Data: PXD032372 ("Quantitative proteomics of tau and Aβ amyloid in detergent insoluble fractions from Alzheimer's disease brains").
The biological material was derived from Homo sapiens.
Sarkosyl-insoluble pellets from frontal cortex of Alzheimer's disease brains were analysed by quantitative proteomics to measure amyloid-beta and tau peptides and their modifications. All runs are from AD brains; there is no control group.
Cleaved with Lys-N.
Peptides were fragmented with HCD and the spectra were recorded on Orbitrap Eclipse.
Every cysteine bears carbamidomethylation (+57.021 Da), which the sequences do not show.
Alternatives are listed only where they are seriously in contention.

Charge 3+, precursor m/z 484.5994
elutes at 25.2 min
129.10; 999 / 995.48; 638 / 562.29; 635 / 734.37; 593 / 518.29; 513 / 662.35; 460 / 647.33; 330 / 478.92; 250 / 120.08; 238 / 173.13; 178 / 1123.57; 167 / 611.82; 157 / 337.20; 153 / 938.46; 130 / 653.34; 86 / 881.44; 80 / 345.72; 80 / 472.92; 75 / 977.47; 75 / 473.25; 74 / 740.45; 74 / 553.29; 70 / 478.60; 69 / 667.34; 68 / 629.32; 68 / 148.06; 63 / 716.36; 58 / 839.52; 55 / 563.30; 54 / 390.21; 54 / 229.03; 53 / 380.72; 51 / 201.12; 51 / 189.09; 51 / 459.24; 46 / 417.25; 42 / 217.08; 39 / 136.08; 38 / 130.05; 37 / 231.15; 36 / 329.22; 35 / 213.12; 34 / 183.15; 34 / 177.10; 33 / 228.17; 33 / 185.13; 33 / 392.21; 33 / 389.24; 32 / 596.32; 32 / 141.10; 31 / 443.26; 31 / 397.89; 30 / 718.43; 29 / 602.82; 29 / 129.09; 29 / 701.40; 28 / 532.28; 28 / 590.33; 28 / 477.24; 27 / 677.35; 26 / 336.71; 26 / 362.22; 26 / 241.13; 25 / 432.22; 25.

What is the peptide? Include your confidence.
KTVKGGFSETRIE
Assignment confidence: secure

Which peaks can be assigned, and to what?
148.06: y1; 417.25: y3; 518.29: y4; 647.33: y5; 734.37: y6; 881.44: y7; 938.46: y8; 995.48: y9; 1123.57: y10; 562.29: y10(2+); 611.82: y11(2+); 662.35: y12(2+); 329.22: b3; 718.43: b7; 596.32: b11(2+); 130.05: y1-H2O; 629.32: y5-H2O; 716.36: y6-H2O; 432.22: y7-H2O(2+); 977.47: y9-H2O; 553.29: y10-H2O(2+); 602.82: y11-H2O(2+); 653.34: y12-H2O(2+); 213.12: b2-NH3; 701.40: b7-NH3; 459.24: b9-NH3(2+); 478.60: precursor-H2O(3+); 478.92: precursor-NH3(3+); 173.13: internal-TV-CO; 189.09: internal-SE-CO; 201.12: internal-TV; 217.08: internal-SE; 228.17: internal-VK; 390.21: internal-KGGF; 120.08: immonium F